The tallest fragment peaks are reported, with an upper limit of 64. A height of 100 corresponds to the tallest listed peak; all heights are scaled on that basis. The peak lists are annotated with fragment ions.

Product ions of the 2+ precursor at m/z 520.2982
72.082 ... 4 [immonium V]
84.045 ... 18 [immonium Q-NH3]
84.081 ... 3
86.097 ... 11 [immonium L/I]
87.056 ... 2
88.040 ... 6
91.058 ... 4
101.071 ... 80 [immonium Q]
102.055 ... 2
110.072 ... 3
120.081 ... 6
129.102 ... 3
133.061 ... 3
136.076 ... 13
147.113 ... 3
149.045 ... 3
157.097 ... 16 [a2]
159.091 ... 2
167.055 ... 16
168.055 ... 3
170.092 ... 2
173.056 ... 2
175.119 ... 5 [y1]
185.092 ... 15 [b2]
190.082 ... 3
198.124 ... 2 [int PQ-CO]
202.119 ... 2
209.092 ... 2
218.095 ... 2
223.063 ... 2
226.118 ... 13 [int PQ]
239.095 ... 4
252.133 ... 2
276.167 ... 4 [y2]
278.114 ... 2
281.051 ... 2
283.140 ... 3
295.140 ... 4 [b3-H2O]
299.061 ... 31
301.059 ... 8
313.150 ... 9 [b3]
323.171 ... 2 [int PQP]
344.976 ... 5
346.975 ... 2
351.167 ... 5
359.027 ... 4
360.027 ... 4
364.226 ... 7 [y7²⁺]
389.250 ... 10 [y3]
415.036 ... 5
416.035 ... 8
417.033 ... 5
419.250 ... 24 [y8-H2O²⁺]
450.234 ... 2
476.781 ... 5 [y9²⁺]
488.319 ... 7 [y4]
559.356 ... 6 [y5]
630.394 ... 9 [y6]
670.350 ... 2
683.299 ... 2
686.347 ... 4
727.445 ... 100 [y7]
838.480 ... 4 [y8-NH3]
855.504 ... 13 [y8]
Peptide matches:
1) SPQPAAVLTR	99%
Chemical formula: C45H78N14O14 | Share of listed intensity explained: 66% | Cleavages seen: 9 of 9 | Source protein: Zinc finger and BTB domain-containing protein 38 (ZBTB38, Q8NAP3) | Protein positions: 297-306 | Protein's organism: Homo sapiens | Neutral mass: 1038.582 Da

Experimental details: The sample analysed here came from Homo sapiens. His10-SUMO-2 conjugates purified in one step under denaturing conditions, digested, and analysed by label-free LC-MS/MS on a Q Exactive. Recorded for this sample: strain: U2OS; treatment: untreated; time: 0 h; extract: His10-SUMO-2 conjugate purification (denaturing). Proteins were digested with trypsin. Fragmentation by HCD.